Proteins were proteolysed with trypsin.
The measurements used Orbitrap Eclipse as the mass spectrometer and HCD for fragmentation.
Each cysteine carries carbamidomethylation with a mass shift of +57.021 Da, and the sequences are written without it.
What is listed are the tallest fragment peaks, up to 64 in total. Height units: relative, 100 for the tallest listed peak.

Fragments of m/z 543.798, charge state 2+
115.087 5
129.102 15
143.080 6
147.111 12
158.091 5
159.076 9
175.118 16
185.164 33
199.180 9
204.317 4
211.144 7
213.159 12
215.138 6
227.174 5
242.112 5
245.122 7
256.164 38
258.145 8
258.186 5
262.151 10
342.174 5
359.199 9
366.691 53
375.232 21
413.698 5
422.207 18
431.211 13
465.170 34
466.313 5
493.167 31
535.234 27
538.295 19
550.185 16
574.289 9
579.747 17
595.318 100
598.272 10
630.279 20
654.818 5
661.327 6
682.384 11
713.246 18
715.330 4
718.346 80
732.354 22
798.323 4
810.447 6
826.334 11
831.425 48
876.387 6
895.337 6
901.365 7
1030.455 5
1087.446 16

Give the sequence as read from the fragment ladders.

Neutral precursor mass: 1085.581 Da, from m/z 543.798 at charge 2+.

y ladder from the C-terminus, baseline water + proton = 19.018:
y1 175.118: +156.100 = R
y2 262.151: +87.033 = S
y3 359.199: +97.048 = P
y5 574.289: +215.090 = maybe N + T, or Q + S; order not shown
y6 661.327: +87.038 = S
y7 718.346: +57.019 = G
y8 831.425: +113.079 = L/I
Taking the last y ion from MH+ leaves 255.16 = maybe R + V; order not shown

b ladder, starting at 1.007 for a proton, read from the N-terminus:
b2 143.080: +142.073 = a mass that would fit A + A
b3 256.164: +113.084 = L/I

From these steps alone: <gap 142.073>LLGS<gap 215.090>PSR. Leu and Ile weigh the same, so both are written L.

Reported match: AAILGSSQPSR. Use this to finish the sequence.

The gap of 142.073 is AA, calculated 142.074.
The gap of 215.090 is SQ, calculated 215.091.
Calculated mass 1085.583 Da; observed 1085.581 Da.

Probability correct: 99%
Matched peaks: 115.087 -> a2, 143.080 -> b2, 158.091 -> y1-17, 175.118 -> y1, 245.122 -> y2-17, 256.164 -> b3, 258.145 -> internal LGS, 262.151 -> y2, 342.174 -> y3-17, 359.199 -> y3, 574.289 -> y5, 661.327 -> y6, 718.346 -> y7, 831.425 -> y8